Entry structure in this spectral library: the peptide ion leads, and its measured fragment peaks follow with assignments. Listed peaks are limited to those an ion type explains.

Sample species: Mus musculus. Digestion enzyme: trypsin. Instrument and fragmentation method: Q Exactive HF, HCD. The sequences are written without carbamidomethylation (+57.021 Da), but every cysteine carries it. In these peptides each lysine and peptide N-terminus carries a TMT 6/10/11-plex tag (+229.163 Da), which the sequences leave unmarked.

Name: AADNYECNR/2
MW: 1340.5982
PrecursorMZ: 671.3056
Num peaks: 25
133.0432 21 C(cam) immonium
136.0759 40 Y immonium
158.0926 18 y1-17
175.1192 52 y1
230.0775 8 internal DN
230.1705 100 tag ion
272.1354 22 y2-17
273.2126 26 a1
275.0812 8 internal CN
289.1621 9 y2
301.1143 8 internal ADN
301.2072 27 b1
344.2502 8 a2
372.2443 17 b2
432.1660 16 y3-17
449.1927 29 y3
487.2715 53 b3
601.3148 55 b4
736.3842 24 a5
764.3791 14 b5
838.3155 20 y6-17
855.3422 45 y6
865.4248 8 a6
893.4208 15 b6
1041.4050 9 y8
P(correct): 99%